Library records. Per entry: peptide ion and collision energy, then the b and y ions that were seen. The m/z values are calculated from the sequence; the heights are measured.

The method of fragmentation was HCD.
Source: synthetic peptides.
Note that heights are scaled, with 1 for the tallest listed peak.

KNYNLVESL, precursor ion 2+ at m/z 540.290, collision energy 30
  132.102   0.518 y_1
  219.134   1.000 y_2
  243.145   0.026 b_2
  260.629   0.003 b_4^2
  317.171   0.042 b_5^2
  348.177   0.112 y_3
  366.706   0.080 b_6^2
  406.208   0.041 b_3
  431.227   0.024 b_7^2
  447.245   0.022 y_4
  474.743   0.022 b_8^2
  520.251   0.117 b_4
  560.329   0.006 y_5
  633.336   0.551 b_5
  732.404   0.446 b_6
  861.446   0.420 b_7
  948.479   0.138 b_8

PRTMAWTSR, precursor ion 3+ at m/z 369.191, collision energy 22
  175.119   0.156 y_1
  178.108   0.013 b_3^2
  182.103   0.059 y_3^2
  243.628   0.120 b_4^2
  254.161   0.042 b_2
  262.151   0.214 y_2
  275.143   0.082 y_4^2
  279.147   0.106 b_5^2
  310.661   0.006 y_5^2
  355.209   0.070 b_3
  363.199   1.000 y_3
  372.187   0.148 b_6^2
  486.249   0.260 b_4
  504.756   0.033 y_8^2
  549.278   0.406 y_4
  557.286   0.645 b_5
  620.315   0.127 y_5
  743.366   0.057 b_6

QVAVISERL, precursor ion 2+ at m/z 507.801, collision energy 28
  132.102   0.009 y_1
  228.134   0.220 b_2
  288.203   0.039 y_2
  299.171   0.132 b_3
  309.184   0.032 y_5^2
  358.719   0.019 y_6^2
  394.237   0.007 y_7^2
  398.240   0.043 b_4
  417.246   0.052 y_3
  442.253   0.121 b_8^2
  504.278   0.703 y_4
  511.324   0.006 b_5
  617.362   1.000 y_5
  716.430   0.272 y_6
  787.467   0.839 y_7
  886.536   0.040 y_8